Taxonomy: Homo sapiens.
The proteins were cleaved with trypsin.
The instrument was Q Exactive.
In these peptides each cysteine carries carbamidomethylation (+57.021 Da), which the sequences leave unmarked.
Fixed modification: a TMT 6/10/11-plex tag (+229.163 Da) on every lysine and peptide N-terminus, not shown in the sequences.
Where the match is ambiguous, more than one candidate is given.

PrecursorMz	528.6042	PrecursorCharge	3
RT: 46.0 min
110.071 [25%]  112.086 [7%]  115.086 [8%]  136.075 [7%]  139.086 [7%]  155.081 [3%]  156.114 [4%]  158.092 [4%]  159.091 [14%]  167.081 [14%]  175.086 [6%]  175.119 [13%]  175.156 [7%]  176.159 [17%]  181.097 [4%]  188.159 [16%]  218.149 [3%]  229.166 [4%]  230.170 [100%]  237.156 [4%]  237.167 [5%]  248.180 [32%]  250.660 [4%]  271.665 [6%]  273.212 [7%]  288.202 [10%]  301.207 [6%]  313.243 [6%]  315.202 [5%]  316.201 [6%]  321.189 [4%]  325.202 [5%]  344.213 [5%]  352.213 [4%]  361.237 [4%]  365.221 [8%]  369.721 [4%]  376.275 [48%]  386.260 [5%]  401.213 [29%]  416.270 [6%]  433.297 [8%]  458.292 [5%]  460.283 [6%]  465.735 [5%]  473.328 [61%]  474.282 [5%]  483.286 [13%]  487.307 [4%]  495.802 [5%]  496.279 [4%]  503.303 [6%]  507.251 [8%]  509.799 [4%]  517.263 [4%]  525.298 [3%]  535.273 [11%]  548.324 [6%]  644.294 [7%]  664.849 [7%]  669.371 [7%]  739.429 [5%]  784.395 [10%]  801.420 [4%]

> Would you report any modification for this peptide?
Yes, modified as follows: phosphorylation on T6.

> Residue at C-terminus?
Lysine (K).

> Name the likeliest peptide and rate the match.
1. NRWDET(ph)PK, 0.99

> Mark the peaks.
- y1, 376.275
- y2, 473.328
- y2²⁺, 237.167
- b1, 344.213
- b2²⁺, 250.660
- b4, 801.420
- b4²⁺, 401.213
- b5²⁺, 465.735
- b2-NH3, 483.286
- b3-NH3, 669.371
- b4-NH3, 784.395
- b6-H3PO4²⁺, 507.251
- immonium R-NH3, 112.086
- immonium W, 159.091
- intact tag, 230.170

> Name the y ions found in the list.
y1 and y2.

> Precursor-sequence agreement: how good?
Calculation gives m/z 528.6043, hence an error of -0.2 ppm.